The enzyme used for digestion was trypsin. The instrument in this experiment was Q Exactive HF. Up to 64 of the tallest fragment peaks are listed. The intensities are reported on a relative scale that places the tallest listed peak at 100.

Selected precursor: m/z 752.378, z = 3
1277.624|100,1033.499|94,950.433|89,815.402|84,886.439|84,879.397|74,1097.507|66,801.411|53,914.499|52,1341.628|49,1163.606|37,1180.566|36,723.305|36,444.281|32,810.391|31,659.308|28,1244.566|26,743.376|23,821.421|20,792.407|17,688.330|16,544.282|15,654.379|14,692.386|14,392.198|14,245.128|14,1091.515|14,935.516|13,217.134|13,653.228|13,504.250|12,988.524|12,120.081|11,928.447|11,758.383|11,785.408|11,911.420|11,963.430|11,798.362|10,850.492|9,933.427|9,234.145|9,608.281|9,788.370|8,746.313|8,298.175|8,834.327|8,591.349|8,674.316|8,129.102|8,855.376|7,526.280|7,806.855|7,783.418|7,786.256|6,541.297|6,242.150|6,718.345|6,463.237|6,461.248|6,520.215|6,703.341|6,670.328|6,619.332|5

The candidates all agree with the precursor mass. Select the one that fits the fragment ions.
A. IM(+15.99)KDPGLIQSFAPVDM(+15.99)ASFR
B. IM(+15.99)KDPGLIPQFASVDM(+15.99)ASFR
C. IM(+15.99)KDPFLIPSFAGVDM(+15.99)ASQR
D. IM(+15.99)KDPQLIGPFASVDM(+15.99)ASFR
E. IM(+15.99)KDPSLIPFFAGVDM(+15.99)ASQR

E, sequence IM(+15.99)KDPSLIPFFAGVDM(+15.99)ASQR.

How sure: almost certain
Annotated peaks: 1277.62 y(12)-CH4SO, 1033.50 y(10)-CH4SO, 950.43 y(9), 815.40 y(8)-CH4SO, 886.44 y(9)-CH4SO, 879.40 y(8), 1097.51 y(10), 801.41 b(7), 914.50 b(8), 1341.63 y(12), 1180.57 y(11)-CH4SO, 723.31 y(6), 659.31 y(6)-CH4SO, 1244.57 y(11), 688.33 b(6), 544.28 y(5)-CH4SO, 392.20 int. PFF, 504.25 b(4), 120.08 imm. F, 608.28 y(5), 298.18 int. PSL, 783.42 b(7)-H2O, 461.25 y(4), 670.33 b(6)-H2O